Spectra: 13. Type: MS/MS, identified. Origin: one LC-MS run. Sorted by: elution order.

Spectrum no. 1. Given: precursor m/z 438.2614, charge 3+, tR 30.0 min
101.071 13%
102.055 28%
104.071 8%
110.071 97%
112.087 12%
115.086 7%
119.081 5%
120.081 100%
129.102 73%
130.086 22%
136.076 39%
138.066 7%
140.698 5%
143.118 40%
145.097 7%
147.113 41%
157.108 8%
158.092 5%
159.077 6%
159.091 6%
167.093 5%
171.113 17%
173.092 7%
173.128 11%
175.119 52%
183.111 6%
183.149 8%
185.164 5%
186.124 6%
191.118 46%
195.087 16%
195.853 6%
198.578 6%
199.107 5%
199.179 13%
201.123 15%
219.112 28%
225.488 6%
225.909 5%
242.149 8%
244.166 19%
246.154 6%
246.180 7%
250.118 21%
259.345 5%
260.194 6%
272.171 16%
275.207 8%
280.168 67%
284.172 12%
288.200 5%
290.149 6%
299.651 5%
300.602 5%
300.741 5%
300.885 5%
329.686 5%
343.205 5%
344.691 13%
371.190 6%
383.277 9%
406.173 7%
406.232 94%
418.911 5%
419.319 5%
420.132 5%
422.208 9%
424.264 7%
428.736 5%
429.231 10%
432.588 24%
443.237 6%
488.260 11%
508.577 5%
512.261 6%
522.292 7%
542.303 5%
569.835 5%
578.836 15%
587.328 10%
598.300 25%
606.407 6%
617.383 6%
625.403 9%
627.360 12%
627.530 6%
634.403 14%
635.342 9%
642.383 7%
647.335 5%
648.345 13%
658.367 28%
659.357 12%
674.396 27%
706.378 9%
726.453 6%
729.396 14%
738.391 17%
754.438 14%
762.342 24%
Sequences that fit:
  RIILEEVRER	99%
Formula: C56H101N19O17; Precursor error: +0.1 ppm; From protein: Phosphatidylinositol N-acetylglucosaminyltransferase subunit A (PIGA, P37287)
Annotated peaks: y4 2+ 280.168, y1 175.119, immonium E 102.055, precursor-NH3 3+ 432.588, y9 2+ 578.836, b6 754.438, y5 2+ 344.691, immonium R-NH3 112.087, b3 383.277, b5 625.403, y1-H2O 157.108, y8 2+ 522.292, a6 726.453, y3-NH3 443.237, y4-NH3 542.303, y1-NH3 158.092, b9 2+ 569.835

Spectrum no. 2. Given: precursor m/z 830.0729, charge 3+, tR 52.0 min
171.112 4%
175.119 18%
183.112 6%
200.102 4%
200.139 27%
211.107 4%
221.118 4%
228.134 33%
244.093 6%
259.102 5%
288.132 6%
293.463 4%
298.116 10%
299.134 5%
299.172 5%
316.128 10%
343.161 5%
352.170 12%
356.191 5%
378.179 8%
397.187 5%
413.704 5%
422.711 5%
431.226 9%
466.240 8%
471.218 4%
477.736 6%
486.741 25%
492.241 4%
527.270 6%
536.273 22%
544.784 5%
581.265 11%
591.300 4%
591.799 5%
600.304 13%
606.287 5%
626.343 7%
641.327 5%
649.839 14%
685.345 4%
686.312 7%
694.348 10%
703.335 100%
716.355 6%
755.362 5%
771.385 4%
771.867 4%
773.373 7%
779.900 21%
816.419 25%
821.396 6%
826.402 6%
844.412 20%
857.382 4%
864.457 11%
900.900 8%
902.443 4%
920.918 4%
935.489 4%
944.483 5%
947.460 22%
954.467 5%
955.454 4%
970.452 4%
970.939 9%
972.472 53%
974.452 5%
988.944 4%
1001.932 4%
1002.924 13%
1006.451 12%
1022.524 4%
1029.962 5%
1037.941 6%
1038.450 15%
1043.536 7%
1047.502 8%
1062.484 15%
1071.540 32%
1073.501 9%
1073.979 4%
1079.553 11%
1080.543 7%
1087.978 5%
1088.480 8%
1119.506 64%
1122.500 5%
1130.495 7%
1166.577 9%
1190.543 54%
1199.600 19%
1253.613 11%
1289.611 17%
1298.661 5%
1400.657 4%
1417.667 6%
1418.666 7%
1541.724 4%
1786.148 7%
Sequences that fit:
  EIRESTGAQVQVAGDMLPNSTER	99%
Formula: C101H170N32O39S; Precursor error: -2.2 ppm
Annotated peaks: y6 703.335, y10 1119.506, y11 1190.543, b9 972.472, internal QV 228.134, b10 1071.540, internal QV-CO 200.139, b9 2+ 486.741, y7 816.419, b10 2+ 536.273, y8 947.460, b8 844.412, b11 1199.600, y1 175.119, y12 1289.611, y9 1062.484, b12 2+ 649.839, b11 2+ 600.304, y6 2+ 352.170, b7 773.373, y13 13C 1418.666, y6-NH3 686.312, y13 1417.667, b8-H2O 826.402, b6 716.355, internal AGD 244.093, b10-H2O 2+ 527.270, b9-H2O 2+ 477.736, b8-H2O 2+ 413.704, b8 2+ 422.711, b7-H2O 755.362, b12-NH3 2+ 641.327, internal QVQ 356.191, b9-H2O 954.467, internal AQV 299.172, a9 944.483, b12 1298.661, internal VAGD 343.161, b11-H2O 2+ 13C 591.799, internal PNS 299.134, y5 606.287, internal AQ 200.102, internal VA 171.112, b9-NH3 955.454, y4 492.241, y13-NH3 1400.657, b11-H2O 2+ 591.300, b15 2+ 771.385

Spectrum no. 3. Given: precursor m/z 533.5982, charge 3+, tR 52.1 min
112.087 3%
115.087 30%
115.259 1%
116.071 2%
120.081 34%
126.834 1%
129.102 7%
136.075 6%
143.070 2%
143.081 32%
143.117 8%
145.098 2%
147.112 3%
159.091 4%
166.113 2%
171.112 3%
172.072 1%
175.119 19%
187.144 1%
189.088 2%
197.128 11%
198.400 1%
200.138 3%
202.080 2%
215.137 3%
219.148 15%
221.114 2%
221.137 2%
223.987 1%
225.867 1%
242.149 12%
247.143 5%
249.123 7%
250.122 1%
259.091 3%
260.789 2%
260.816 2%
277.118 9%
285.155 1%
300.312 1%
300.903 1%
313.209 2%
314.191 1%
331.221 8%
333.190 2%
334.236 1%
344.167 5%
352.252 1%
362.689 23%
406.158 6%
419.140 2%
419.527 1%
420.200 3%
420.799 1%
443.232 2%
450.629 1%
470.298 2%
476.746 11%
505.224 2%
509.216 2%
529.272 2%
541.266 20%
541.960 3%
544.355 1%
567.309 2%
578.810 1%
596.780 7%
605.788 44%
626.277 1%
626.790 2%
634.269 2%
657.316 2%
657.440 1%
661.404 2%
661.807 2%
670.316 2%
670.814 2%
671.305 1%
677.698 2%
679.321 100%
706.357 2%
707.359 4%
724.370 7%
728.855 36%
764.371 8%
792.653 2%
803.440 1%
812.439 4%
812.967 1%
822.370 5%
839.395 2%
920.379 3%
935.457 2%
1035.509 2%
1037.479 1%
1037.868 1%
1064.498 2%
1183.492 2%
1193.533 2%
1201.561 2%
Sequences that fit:
  AAVFEEIDTYERR	99%
Formula: C70H107N19O24; Precursor error: -0.5 ppm; From protein: Enhancer of mRNA-decapping protein 3 (EDC3, Q96F86)
Annotated peaks: y10 2+ 679.321, y9 2+ 605.788, y11 2+ 728.855, immonium F 120.081, b2 143.081, a2 115.087, y5 2+ 362.689, y8 2+ 541.266, y1 175.119, internal VF-CO 219.148, b3 242.149, y7 2+ 476.746, internal FE 277.118, internal AV-CO 143.117, y12 2+ 764.371, y2 331.221, y9-H2O 2+ 596.780, y5 724.370, internal FE-CO 249.123, internal FEE 406.158, immonium Y 136.075, internal VF 247.143, y6-NH3 822.370, internal AV 171.112, internal EE 259.091, immonium R-NH3 112.087, y6 2+ 420.200, y9-NH3 1193.533, y6 839.395, y10-NH3 2+ 670.814, y5-H2O 706.357, y10-H2O 2+ 670.316, y2 2+ 166.113, y2-H2O 313.209, internal VFEE 505.224, y8-NH3 1064.498, y3-NH3 443.232, y7-NH3 935.457, y2-NH3 314.191

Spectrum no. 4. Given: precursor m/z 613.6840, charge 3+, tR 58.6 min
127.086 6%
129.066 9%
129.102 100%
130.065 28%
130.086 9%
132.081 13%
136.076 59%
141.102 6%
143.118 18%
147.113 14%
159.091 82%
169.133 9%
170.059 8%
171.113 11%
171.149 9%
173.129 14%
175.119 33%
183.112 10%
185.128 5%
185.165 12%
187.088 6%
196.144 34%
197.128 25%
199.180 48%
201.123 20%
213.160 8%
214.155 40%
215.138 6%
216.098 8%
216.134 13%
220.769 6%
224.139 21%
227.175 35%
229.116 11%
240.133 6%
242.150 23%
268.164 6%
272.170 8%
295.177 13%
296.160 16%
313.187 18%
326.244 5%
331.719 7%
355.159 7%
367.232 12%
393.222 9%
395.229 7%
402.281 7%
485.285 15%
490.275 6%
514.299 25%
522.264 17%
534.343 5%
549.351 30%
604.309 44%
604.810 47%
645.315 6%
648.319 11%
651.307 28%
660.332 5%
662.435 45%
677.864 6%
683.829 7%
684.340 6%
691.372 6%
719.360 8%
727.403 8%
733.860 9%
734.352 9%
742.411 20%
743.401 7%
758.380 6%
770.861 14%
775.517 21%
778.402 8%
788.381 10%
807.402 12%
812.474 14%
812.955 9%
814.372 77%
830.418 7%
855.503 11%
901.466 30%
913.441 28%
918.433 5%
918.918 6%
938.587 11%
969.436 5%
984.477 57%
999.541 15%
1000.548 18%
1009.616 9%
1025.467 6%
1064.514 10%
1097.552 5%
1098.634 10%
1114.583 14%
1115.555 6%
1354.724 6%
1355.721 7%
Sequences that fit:
  SKGIVSEEAYILFVRK	99%
Formula: C85H139N21O24; Precursor error: -0.0 ppm; From protein: Exosome complex exonuclease RRP44 (DIS3, Q9Y2L1)
Annotated peaks: y1-H2O 129.102, immonium Y 136.076, y5 662.435, y4 549.351, b9 901.466, y6 775.517, y1 147.113, b2 216.134, y7 938.587, b10 1064.514, y1-NH3 130.086, y8 1009.616, y12 2+ 727.403, b8 830.418, y3 402.281, y5 2+ 331.719, y11 13C 1355.721, y11 2+ 677.864, y11 1354.724

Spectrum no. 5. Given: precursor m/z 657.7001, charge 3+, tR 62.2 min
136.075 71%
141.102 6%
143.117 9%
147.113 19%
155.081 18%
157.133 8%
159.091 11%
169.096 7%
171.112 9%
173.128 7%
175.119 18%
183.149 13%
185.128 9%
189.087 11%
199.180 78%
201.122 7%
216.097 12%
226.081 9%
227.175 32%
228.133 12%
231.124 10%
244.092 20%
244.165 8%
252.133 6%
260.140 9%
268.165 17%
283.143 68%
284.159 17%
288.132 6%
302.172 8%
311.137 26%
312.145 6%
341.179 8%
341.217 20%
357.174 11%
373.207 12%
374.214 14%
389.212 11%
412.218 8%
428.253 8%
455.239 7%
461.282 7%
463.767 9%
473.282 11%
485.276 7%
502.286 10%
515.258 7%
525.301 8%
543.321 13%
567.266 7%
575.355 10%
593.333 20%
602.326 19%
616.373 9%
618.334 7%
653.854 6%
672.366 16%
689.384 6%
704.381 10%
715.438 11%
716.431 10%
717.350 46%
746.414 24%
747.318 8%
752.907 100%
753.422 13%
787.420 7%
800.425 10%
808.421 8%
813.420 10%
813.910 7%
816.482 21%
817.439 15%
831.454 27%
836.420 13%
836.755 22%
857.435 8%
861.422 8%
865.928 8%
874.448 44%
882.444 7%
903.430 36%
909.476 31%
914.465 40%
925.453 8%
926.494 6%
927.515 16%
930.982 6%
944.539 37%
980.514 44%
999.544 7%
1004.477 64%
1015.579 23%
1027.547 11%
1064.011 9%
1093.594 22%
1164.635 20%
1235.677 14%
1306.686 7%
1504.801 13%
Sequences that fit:
  SRSVIEQGGIQTVDQLIK	90%
Formula: C84H147N25O29; Precursor error: -0.6 ppm; From protein: Programmed cell death 6-interacting protein (PDCD6IP, Q8WUM4)
Annotated peaks: b9 914.465, y8 944.539, y7 816.482, y1 147.113, y8-NH3 927.515, b6 672.366, b5 543.321, b10 1027.547, y6 715.438, b7 800.425, y8-H2O 2+ 463.767, y5 616.373, b8 857.435
Probably mixed in: IINEPTAAAIAYGLDRTGK [z=3] - b2 227.175, b3 341.217, y4 461.282, y7 746.414, y8 909.476, y9 980.514, y10 1093.594, y11 1164.635, y12 1235.677, y15 1504.801

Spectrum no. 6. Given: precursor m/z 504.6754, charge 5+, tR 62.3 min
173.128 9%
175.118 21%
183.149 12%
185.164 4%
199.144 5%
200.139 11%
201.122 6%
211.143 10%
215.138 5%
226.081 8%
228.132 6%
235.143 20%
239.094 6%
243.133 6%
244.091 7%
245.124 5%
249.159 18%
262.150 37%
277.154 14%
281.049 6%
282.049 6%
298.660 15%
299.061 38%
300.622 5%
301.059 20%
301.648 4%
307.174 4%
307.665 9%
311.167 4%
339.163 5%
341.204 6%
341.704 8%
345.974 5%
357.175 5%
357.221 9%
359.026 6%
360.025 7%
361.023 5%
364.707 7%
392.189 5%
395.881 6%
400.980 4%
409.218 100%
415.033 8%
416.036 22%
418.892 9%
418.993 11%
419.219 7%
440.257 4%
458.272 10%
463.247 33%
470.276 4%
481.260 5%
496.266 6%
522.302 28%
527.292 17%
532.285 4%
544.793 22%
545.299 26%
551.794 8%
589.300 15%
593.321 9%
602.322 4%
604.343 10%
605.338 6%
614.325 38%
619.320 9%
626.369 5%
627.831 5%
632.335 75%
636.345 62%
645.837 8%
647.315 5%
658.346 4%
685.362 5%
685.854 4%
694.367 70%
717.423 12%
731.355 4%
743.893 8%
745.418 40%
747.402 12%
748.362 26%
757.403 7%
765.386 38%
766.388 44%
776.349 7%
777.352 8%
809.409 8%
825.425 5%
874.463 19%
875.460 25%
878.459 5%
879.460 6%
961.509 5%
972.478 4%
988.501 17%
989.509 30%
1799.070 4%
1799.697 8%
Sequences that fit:
  MKPLMGVIYVPLTDKEKQWSR	99%
Formula: C115H187N29O30S2; Precursor error: -1.3 ppm; From protein: Protein-L-isoaspartate(D-aspartate) O-methyltransferase (PCMT1, P22061)
Annotated peaks: y11 2+ 694.367, y2 262.150, y11 3+ 463.247, y1 175.118, y9 2+ 589.300, y10 2+ 645.837, y12 2+ 743.893, b7 757.403, y12 3+ 496.266, y7 961.509, y2-NH3 245.124, y11-H2O 2+ 685.362, y13 2+ 825.425, y7 2+ 481.260, b4 470.276, b6 658.346, y11-NH3 2+ 685.854
Probably mixed in: RSLTSSLENIFSR [z=3] - b3 357.221, y3 409.218, b4 458.272, y4 522.302, b5 545.299, b6 632.335, y5 636.345, b7 745.418, y6 765.386, b9 988.501

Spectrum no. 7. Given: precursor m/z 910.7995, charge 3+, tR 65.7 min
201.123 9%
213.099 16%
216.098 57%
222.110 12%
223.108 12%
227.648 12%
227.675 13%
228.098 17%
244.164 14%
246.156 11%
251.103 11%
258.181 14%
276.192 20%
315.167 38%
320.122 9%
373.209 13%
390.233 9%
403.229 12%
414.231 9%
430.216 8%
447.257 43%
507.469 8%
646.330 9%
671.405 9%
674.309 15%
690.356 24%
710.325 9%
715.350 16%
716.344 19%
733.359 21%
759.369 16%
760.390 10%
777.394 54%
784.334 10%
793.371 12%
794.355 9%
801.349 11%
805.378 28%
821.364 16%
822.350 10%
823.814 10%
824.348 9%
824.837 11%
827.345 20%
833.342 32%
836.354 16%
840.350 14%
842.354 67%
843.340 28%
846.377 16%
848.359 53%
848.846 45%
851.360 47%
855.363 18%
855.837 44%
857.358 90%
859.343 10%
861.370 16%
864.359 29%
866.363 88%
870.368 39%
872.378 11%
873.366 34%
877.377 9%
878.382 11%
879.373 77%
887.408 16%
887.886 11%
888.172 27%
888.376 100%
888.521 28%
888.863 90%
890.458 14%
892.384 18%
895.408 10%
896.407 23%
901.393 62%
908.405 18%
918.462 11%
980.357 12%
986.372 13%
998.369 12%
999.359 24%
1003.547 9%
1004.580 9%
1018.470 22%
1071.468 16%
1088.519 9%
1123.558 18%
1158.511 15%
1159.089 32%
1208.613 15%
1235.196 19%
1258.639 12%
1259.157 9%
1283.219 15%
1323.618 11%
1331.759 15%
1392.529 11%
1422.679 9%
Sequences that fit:
  SQVVAGTNYFIKVHVGDEDFVHLR	90%
Formula: C124H188N34O36; Precursor error: -5.8 ppm; From protein: Cystatin-B (CSTB, P04080)
Annotated peaks: b2 216.098, b3 315.167, y20 2+ 1159.089, y19 2+ 1123.558, y21 2+ 1208.613, y11 1323.618, y5 671.405, b4 414.231, b12-NH3 2+ 646.330

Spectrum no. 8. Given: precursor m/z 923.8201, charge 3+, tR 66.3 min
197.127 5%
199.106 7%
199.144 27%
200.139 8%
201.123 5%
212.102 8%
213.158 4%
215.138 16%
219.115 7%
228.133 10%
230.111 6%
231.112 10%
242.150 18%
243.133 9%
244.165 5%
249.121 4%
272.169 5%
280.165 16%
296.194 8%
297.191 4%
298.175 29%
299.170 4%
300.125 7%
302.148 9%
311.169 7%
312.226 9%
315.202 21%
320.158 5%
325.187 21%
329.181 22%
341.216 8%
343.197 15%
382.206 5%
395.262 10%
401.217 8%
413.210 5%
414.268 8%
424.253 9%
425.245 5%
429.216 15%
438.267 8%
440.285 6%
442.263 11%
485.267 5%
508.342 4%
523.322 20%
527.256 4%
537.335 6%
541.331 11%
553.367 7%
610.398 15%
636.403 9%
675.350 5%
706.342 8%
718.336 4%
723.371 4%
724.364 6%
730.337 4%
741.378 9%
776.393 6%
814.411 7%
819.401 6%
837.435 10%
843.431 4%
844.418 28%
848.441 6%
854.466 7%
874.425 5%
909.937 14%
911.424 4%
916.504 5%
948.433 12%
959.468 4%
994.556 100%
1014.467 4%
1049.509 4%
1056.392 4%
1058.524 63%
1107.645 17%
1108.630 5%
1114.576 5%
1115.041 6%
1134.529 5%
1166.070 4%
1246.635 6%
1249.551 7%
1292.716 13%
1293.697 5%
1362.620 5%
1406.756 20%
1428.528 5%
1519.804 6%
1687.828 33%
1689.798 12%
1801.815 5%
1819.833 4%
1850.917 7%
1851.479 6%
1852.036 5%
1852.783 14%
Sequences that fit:
  VVIQTIPTVMPASTENGDKITMQPAK	90%
Formula: C120H205N31O39S2; Precursor error: -2.4 ppm; From protein: ETS-related transcription factor Elf-2 (ELF2, Q15723)
Annotated peaks: y20 2+ 1058.524, y16 1687.828, y3-NH3 298.175, y16 2+ 844.418, b2 199.144, y3 315.202, internal IQT-H2O 325.187, b5-H2O 523.322, internal IQT 343.197, internal PTVM 429.216, y17 2+ 909.937, b5 541.331, b6-H2O 636.403, b3 312.226, y2-H2O 200.139, internal VIQ 341.216, b4 440.285, y6 675.350, y2-NH3 201.123, y20-H2O 2+ 1049.509, y18 2+ 959.468, y3-H2O 297.191
Probably mixed in: TLNINGQIPTGEGPPLVK [z=2] - b2 215.138, b3 329.181, b4 442.263, y5 553.367, b8 854.466, y10 994.556, y11 1107.645, y13 1292.716, y14 1406.756

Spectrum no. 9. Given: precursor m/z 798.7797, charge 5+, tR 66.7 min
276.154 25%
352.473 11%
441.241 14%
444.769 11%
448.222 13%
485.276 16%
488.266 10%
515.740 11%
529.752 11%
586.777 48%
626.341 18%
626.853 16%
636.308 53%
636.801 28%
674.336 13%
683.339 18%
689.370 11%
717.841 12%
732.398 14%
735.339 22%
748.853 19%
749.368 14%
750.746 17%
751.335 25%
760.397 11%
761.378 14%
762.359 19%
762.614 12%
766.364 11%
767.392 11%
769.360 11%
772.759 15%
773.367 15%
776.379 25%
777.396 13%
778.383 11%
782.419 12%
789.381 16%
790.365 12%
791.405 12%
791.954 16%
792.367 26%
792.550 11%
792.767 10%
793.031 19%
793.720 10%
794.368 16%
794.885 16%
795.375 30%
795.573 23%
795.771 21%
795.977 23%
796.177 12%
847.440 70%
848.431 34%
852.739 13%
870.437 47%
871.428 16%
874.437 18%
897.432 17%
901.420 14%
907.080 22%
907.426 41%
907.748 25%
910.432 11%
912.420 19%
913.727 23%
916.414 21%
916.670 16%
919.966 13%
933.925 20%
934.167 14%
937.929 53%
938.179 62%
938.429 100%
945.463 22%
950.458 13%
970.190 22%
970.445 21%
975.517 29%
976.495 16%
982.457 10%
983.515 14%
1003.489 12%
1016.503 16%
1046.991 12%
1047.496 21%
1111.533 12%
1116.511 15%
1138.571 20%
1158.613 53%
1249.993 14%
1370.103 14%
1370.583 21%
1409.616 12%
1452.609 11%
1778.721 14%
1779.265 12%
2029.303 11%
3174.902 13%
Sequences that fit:
  IQSHSRGEYNVYSTFQSHEPEFDYLKSLEIEEK	90%
Formula: C178H261N45O60; Precursor error: -3.4 ppm; From protein: Serine/threonine-protein phosphatase 2A 55 kDa regulatory subunit B alpha isoform (PPP2R2A, P63151)
Annotated peaks: y7 847.440, b11 2+ 636.308, b10 2+ 586.777, y14 2+ 870.437, precursor-NH3 5+ 795.375, y8 975.517, y2 276.154, precursor-NH3 5+ 13C 795.573, b23 3+ 913.727, precursor-NH3 5+ 13C3 795.977, y22 3+ 907.080, precursor-NH3 5+ 13C2 795.771, y17 2+ 13C 1047.496, y10 2+ 626.341, b7-NH3 749.368, b23 2+ 1370.103, y21 3+ 852.739, b8 2+ 448.222, y17 2+ 1046.991, y16 2+ 1003.489, b12 2+ 717.841, y6 760.397, b9 2+ 529.752, y8 2+ 488.266

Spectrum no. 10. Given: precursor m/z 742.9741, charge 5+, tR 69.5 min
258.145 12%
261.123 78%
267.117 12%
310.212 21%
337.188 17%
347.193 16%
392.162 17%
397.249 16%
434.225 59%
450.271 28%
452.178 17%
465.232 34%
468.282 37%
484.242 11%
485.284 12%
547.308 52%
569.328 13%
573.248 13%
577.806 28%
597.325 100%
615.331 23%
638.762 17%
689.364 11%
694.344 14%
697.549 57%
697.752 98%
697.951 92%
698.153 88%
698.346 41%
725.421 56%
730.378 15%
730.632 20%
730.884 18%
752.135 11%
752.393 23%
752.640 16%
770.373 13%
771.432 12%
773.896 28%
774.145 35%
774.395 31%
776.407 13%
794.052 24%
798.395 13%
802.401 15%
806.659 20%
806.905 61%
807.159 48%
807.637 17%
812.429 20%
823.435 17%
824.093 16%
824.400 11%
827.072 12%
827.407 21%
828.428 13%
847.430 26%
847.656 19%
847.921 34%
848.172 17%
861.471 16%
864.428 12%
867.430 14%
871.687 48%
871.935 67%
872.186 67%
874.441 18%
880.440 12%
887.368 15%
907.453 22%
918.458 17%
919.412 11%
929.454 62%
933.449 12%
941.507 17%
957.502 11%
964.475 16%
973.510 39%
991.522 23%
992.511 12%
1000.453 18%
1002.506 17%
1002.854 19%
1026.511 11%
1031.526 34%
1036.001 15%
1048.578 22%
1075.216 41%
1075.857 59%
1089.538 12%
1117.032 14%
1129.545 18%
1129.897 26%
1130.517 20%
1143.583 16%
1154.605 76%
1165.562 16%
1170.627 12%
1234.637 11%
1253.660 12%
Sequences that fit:
  INPYMSSPCHIEMILTEKEQIVPKPEEEVAQK	90%
Formula: C163H264N40O52S3; Precursor error: -1.7 ppm; From protein: Large ribosomal subunit protein uL22 (RPL17, P18621)
Annotated peaks: y30 5+ 13C 697.752, y30 5+ 13C2 697.951, y30 5+ 13C3 698.153, y10 1154.605, y8 929.454, y30 5+ 697.549, y28 3+ 1075.216, y25 3+ 973.510, y8 2+ 465.232, y27 3+ 1031.526, y10 2+ 577.806, y17 2+ 991.522, y14 2+ 812.429, y29 3+ 1129.545, y21 3+ 823.435, y26 3+ 1002.506, b18-NH3 2+ 1036.001, b28 3+ 1089.538, y2-NH3 258.145, y11 1253.660, y21 2+ 1234.637

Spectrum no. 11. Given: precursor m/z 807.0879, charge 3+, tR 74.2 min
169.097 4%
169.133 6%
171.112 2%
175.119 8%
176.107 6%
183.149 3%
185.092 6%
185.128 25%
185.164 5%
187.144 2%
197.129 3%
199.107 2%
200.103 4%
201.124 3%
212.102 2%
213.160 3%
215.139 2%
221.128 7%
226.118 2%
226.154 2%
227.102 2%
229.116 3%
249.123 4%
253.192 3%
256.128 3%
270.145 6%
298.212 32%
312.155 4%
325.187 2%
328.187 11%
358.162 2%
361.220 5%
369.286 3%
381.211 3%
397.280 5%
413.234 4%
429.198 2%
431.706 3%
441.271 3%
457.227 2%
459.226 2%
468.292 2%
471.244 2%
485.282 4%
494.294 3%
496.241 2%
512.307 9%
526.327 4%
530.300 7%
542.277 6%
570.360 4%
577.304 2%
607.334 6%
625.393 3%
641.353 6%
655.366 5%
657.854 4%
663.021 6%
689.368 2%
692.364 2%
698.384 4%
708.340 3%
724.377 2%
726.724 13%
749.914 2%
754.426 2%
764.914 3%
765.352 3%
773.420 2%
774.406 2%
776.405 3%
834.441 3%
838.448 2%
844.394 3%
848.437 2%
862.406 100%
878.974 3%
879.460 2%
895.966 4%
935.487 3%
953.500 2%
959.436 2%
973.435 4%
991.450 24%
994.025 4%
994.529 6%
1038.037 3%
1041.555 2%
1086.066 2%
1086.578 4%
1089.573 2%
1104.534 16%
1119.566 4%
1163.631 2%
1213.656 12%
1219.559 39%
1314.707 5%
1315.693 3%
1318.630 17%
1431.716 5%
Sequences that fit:
  FTPSPVDFTITPETLQNVKER	90%
Formula: C109H171N27O35; Precursor error: -0.5 ppm; From protein: Vacuolar protein sorting-associated protein 26C (VPS26C, O14972)
Annotated peaks: y10 1213.656, y1 175.119, a2 221.128, y17 2+ 13C 994.529, y10 2+ 607.334, y11 1314.707, b2 249.123, y15 2+ 895.966, y17 2+ 994.025, y11 2+ 657.854, y8-H2O 2+ 485.282, y13 2+ 764.914, y6 773.420, y19 2+ 1086.066, y14 2+ 838.448, y19 3+ 724.377

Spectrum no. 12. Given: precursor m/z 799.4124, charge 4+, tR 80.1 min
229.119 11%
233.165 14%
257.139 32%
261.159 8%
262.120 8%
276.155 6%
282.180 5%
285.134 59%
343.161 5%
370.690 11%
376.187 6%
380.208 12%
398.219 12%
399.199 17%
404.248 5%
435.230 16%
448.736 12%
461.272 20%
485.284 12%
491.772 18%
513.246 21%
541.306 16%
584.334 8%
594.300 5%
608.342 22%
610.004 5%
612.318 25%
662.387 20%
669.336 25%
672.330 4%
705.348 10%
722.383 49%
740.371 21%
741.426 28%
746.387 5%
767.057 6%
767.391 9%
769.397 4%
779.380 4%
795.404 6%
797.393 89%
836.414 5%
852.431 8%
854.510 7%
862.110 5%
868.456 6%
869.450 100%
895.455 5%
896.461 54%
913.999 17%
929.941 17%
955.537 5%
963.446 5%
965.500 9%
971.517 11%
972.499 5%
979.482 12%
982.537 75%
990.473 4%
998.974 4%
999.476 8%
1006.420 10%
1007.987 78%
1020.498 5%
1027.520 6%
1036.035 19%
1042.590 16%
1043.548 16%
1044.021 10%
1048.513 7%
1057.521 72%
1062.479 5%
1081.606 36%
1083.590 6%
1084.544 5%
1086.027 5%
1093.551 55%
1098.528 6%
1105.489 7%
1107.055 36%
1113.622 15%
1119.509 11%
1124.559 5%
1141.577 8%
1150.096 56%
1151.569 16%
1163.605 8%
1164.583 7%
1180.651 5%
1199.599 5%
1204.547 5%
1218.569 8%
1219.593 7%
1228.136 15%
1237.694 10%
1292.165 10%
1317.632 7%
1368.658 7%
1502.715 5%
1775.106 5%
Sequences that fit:
  HFIDVGAGVIDEDYRGNVGVVLFNFGKEK	99%
Formula: C146H220N38O43; Precursor error: +0.3 ppm; From protein: Deoxyuridine 5'-triphosphate nucleotidohydrolase, mitochondrial (DUT, P33316)
Annotated peaks: y7 869.450, b8 797.393, b19 2+ 1007.987, y8 982.537, b20 2+ 1057.521, b2 285.134, y20 2+ 1150.096, y19 2+ 1093.551, b9 896.461, y6 722.383, y9 1081.606, b21 2+ 1107.055, a2 257.139, b6 669.336, b5 612.318, y5 608.342, b4 513.246, b7 740.371, y4 461.272, y18 2+ 1036.035, y8 2+ 491.772, b17 2+ 929.941, b8 2+ 399.199, y16 2+ 913.999, y9 2+ 541.306, y7 2+ 435.230, y22 2+ 1228.136, internal FI-CO 233.165, b9 2+ 448.736, b3-H2O 380.208, b18 2+ 979.482, b3 398.219, y17 2+ 971.517, b7 2+ 370.690, internal ID 229.119, y11 1237.694, b20 3+ 705.348, y24 2+ 1292.165, y20 3+ 13C 767.391, y8-NH3 965.500, y20-NH3 2+ 1141.577, b22 2+ 1163.605, internal FN 262.120, y7-NH3 852.431, internal FI 261.159, b19-NH3 2+ 999.476, b13 1368.658, b20-H2O 2+ 1048.513, y18-NH3 2+ 1027.520, internal FID 376.187, y2 276.155, y20 3+ 767.057, y3 404.248, y19-H2O 2+ 1084.544, b5-H2O 594.300, internal DVGA 343.161, b19 3+ 672.330, b8-H2O 779.380, b19-H2O 2+ 998.974, a8 769.397

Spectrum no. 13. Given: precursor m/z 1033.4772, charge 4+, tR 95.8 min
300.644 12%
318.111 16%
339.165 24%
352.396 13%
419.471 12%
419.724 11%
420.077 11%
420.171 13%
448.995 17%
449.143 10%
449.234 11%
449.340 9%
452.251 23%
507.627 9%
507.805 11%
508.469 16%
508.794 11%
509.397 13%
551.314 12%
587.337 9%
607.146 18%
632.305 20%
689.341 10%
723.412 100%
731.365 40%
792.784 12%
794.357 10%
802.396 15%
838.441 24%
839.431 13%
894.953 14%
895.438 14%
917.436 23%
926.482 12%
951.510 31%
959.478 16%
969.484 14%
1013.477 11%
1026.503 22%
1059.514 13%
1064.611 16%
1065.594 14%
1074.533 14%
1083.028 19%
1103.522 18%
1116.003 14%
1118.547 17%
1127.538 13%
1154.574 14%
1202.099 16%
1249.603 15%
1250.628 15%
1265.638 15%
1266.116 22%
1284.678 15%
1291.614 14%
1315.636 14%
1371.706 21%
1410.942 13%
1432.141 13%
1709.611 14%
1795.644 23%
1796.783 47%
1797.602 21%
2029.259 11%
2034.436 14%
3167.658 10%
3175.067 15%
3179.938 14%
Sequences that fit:
  LQQDFVADWCSEGECLAAINSTYNTSGYILDPHTAVAK	90%
Formula: C181H272N46O61S2; Precursor error: -5.8 ppm; From protein: Threonine synthase-like 1 (THNSL1, Q8IYQ7)
Annotated peaks: y7 723.412, b6 731.365, y9 951.510, y8 838.441, b8 917.436, y19 2+ 1026.503, y13 1371.706, b5 632.305, y20 2+ 1083.028, b9 1103.522, y21 2+ 1118.547, y10 1064.611, y23-NH3 2+ 1202.099, b7 802.396, y12 1284.678, y18 2+ 969.484, y20-NH3 2+ 1074.533, y8 2+ 419.724

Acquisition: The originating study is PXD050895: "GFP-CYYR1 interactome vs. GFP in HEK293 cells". Sampled organism(s): Homo sapiens. Conditions of this sample: strain: HEK293; material: cell lysate; extract: GFP-Trap affinity pull-down. Proteins were subjected to digestion with trypsin. The mass spectrometer used was Q Exactive HF-X, with HCD as the fragmentation method.